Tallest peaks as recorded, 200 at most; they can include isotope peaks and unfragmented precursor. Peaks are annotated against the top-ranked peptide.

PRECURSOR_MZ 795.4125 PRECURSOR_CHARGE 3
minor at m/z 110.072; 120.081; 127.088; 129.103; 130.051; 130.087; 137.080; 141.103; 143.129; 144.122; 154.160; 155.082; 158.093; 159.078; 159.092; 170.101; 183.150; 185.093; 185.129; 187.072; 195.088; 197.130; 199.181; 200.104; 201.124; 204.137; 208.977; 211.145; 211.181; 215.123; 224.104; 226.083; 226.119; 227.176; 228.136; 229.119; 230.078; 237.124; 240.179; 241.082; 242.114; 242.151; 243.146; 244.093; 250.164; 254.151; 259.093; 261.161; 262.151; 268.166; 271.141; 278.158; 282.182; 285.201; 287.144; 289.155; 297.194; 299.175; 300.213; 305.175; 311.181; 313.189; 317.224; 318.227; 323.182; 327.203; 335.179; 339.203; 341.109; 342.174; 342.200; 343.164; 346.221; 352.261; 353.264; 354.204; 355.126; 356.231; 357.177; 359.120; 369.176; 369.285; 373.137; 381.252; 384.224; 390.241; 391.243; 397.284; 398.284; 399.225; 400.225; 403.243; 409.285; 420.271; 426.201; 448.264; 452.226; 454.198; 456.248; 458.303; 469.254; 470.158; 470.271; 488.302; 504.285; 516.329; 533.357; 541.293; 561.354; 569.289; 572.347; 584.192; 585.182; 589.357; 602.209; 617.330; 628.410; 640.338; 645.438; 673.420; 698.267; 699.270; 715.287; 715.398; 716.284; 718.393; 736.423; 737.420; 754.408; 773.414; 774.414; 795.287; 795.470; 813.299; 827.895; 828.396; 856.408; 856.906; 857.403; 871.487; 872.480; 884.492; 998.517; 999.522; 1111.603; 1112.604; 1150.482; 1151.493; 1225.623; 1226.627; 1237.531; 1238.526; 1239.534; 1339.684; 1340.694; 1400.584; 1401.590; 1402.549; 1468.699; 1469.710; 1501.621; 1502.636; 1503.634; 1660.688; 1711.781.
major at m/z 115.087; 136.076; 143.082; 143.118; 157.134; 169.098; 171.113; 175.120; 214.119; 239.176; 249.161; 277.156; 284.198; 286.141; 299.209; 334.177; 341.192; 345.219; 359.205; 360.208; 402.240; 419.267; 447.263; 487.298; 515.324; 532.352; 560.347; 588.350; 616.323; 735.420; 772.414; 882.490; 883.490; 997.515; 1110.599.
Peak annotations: 120.08 = F immonium | 136.08 = Y immonium | 137.08 = Y immonium M+1 | 143.12 = a2 | 144.12 = a2 M+1 | 158.09 = y1-NH3 | 171.11 = b2 | 175.12 = y1 | 226.08 = internal-GGE-H2O | 228.14 = internal-LGG | 244.09 = internal-GGE | 262.15 = y2 | 284.20 = b3 | 285.20 = b3 M+1 | 313.19 = internal-KPS | 327.20 = internal-TKP | 341.11 = internal-END-H2O | 341.19 = y3-H2O | 343.16 = internal-NDL | 355.13 = internal-EEN-H2O | 357.18 = internal-LGGE | 359.12 = internal-END | 359.21 = y3 | 360.21 = y3 M+1 | 373.14 = internal-EEN | 390.24 = internal-IIY | 391.24 = internal-IIY M+1 | 419.27 = a4 | 420.27 = a4 M+1 | 447.26 = b4 | 448.26 = b4 M+1 | 470.27 = y4-NH3 | 487.30 = y4 | 488.30 = y4 M+1 | 532.35 = a5 | 533.36 = a5 M+1 | 560.35 = b5 | 561.35 = b5 M+1 | 588.35 = y5 | 589.36 = y5 M+1 | 718.39 = y6-NH3 | 735.42 = y6 | 736.42 = y6 M+1 | 737.42 = y6 M+2 | 827.90 = y14 2+ | 828.40 = y14 2+ M+1 | 856.41 = y15 2+ | 856.91 = y15 2+ M+1 | 857.40 = y15 2+ M+2 | 882.49 = y7 | 883.49 = y7 M+1 | 884.49 = y7 M+2 | 997.52 = y8 | 998.52 = y8 M+1 | 999.52 = y8 M+2 | 1110.60 = y9 | 1111.60 = y9 M+1 | 1112.60 = y9 M+2 | 1225.62 = y10 | 1226.63 = y10 M+1
Putative IDs:
1. GIIYLLGGEENDLDFFTKPSR, probability 99%
Modifications: none; Formula: C109H166N26O34; Monoisotopic mass: 2383.2060 Da; Precursor mass error: +4.1 ppm; Explained intensity: 45%; Residues whose order the peaks leave open: G1-I2, G8-N11

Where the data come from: The sample was taken from Homo sapiens. Peptides were fragmented with HCD.